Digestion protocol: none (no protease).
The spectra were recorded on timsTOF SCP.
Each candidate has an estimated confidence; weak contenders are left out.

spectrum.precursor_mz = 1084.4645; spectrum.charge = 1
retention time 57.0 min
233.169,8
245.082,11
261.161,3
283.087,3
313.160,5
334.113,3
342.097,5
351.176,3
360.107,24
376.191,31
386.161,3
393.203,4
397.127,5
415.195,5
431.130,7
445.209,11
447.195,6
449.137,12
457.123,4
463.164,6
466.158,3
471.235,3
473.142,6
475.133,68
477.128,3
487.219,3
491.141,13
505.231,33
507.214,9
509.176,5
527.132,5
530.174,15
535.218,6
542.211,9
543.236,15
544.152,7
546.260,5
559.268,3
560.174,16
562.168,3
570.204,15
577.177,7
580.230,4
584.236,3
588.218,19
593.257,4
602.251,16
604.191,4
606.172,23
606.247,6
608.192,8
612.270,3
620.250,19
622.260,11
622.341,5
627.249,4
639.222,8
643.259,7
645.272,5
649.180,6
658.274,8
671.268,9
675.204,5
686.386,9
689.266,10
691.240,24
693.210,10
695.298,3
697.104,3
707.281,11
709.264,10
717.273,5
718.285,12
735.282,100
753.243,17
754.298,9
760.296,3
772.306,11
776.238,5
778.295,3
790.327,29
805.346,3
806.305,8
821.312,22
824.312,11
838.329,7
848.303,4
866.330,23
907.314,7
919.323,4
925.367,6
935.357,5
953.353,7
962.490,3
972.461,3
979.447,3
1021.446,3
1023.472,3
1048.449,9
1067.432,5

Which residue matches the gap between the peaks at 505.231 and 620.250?
The spacing comes out at 115.019. That corresponds to aspartate (D), residue mass 115.027.

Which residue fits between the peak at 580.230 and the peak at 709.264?
The gap amounts to 129.034; the matching residue is glutamate (E) at residue mass 129.043.

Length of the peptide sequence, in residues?
It contains 9 residues.

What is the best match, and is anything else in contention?
FLDEDDMSL
Estimated probability: 99%

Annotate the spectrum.
- 233.169: a2
- 261.161: b2
- 334.113: int. DMS
- 342.097: int. DED-18
- 360.107: int. DED
- 376.191: b3
- 447.195: y4-18
- 449.137: int. DDMS
- 475.133: int. DEDD
- 487.219: b4-18
- 491.141: int. EDDM
- 505.231: b4
- 580.230: y5
- 602.251: b5-18
- 620.250: b5
- 691.240: y6-18
- 707.281: a6
- 709.264: y6
- 717.273: b6-18
- 735.282: b6
- 806.305: y7-18
- 824.312: y7
- 838.329: a7
- 848.303: b7-18
- 866.330: b7
- 925.367: a8
- 935.357: b8-18
- 953.353: b8
- 1067.432: prec-17

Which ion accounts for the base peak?
m/z 735.282 is labelled b6, which refers to the first 6 residues (FLDEDD), charge 1+.